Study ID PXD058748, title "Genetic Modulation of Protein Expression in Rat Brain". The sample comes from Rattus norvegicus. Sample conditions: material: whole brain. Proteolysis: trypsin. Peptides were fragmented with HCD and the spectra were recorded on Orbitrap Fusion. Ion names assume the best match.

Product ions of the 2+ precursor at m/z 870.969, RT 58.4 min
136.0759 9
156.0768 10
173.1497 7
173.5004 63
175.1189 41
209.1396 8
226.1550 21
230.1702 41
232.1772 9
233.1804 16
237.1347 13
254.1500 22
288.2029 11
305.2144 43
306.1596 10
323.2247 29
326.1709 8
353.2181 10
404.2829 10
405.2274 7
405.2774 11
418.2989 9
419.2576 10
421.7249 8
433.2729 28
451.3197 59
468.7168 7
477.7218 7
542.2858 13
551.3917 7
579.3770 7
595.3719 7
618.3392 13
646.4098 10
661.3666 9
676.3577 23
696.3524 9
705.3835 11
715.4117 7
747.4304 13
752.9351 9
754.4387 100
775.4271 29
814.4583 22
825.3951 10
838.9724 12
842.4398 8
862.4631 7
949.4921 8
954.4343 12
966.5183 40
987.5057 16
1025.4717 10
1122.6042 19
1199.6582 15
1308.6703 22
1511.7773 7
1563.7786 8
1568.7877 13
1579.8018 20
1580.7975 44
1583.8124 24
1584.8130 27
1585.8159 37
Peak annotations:
m/z 175.1189: y(1)
m/z 254.1500: int(GVP)
m/z 305.2144: intact tag
m/z 306.1596: y(2)
m/z 326.1709: int(PDL)
m/z 405.2274: y(3)
m/z 405.2774: a(1)
m/z 433.2729: b(1)
m/z 542.2858: y(4)
m/z 661.3666: int(PDLVHV)
m/z 676.3577: b(4)
m/z 747.4304: a(5)
m/z 754.4387: y(6)
m/z 775.4271: b(5)
m/z 862.4631: p-NH3²⁺
m/z 949.4921: y(8)-NH3
m/z 966.5183: y(8)
m/z 987.5057: b(7)
m/z 1122.6042: y(10)
m/z 1199.6582: b(9)
m/z 1308.6703: y(12)
Best match: (tmtpro)-QGEGVPDLVHVMR
P(correct): 99%
Calculated mass: 1739.9313 Da
Share of listed intensity explained: 41%
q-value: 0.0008
From protein: Protein phosphatase 1A (Ppm1a, P20650)
Precursor neutral mass: 1739.923 Da
Order not fixed by the main ion series: G2-E3, P6-D7, L8-V9